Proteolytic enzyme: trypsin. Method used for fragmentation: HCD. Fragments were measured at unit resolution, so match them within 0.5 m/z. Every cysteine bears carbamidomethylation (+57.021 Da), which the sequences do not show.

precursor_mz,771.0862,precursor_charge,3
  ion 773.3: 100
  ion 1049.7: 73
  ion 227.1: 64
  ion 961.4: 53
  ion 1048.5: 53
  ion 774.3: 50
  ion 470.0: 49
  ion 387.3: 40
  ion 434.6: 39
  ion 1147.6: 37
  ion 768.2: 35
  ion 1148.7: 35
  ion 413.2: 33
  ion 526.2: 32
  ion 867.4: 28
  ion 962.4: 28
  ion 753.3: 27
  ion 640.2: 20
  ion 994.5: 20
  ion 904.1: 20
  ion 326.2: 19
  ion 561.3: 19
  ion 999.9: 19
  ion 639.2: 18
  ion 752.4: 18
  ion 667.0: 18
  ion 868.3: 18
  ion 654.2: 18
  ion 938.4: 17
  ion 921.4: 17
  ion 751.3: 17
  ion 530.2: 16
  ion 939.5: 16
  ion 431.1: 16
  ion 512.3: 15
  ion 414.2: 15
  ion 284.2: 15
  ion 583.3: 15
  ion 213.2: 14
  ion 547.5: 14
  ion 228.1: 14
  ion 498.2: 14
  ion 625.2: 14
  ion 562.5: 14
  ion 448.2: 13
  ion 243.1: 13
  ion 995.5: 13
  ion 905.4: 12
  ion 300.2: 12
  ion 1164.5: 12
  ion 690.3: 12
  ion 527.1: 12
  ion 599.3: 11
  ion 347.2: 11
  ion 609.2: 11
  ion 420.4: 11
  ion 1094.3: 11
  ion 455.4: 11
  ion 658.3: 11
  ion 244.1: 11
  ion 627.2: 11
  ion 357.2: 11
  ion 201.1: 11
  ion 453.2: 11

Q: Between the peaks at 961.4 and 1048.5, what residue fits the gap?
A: They sit 87.1 apart, and that matches serine (S) (residue mass 87.0).

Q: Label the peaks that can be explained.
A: 347.2 (y3), 448.2 (y4), 561.3 (y5), 773.3 (y7), 387.3 (y7(2+)), 961.4 (y9), 1048.5 (y10), 1147.6 (y11), 227.1 (b2), 453.2 (b4), 639.2 (b5), 752.4 (b6), 1164.5 (b11), 243.1 (y2-NH3), 667.0 (b13-H2O(2+)), 994.5 (b9 or y19(2+)), 774.3 (y7+i), 962.4 (y9+i)

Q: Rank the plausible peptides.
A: {"ILPEWLGANVAVSGMPDLTSLK": "99%"}

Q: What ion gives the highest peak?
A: What appears at m/z 773.3 is y7, namely the last 7 residues (PDLTSLK), charge 1+.

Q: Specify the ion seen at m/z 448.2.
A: Identity of m/z 448.2: y4 - the last 4 residues (TSLK), charge 1+.

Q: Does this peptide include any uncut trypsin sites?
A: There are none.

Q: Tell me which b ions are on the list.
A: b2, b4, b5, b6 and b11.